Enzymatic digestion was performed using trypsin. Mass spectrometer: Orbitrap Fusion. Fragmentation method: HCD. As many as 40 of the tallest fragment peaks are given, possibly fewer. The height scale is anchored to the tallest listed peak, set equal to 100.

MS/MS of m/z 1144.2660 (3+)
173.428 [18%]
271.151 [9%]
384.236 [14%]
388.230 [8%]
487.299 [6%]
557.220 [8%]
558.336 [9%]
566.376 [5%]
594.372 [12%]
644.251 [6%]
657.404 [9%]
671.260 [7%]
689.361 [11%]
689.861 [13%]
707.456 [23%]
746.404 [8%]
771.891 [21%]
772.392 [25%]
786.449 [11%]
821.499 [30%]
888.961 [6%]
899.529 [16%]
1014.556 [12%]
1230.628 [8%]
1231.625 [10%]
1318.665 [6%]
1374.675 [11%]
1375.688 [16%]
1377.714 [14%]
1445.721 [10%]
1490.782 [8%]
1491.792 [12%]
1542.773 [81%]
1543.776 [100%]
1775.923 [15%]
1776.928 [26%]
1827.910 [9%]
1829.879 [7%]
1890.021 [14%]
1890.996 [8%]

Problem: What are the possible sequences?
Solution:
#1 NRIPIINPSNEEIIGDIPAGSSEDIEVAVAAAR - 0.99

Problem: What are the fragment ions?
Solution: b2 (271.15), b3 (384.24), y4 (388.23), y5 (487.30), int. PSNEE (557.22), y6 (558.34), a5 (566.38), b5 (594.37), y7 (657.40), b12^2 (689.36), b12^2 iso1 (689.86), b6 (707.46), y16^2 (771.89), y16^2 iso1 (772.39), y8 (786.45), b7 (821.50), y9 (899.53), y10 (1014.56), y12 (1230.63), y12 iso1 (1231.63), y14 (1374.68), y14 iso1 (1375.69), b12 (1377.71), y15 (1445.72), b13 (1490.78), b13 iso1 (1491.79), y16 (1542.77), y16 iso1 (1543.78), b16 (1775.92), b16 iso1 (1776.93), y19 (1827.91)

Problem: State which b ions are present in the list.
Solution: b2, b3, b5, b6, b7, b12, b13 and b16.

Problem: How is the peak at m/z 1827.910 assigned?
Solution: The signal at m/z 1827.910 corresponds to y19, namely the last 19 residues (GDIPAGSSEDIEVAVAAAR), charge 1+.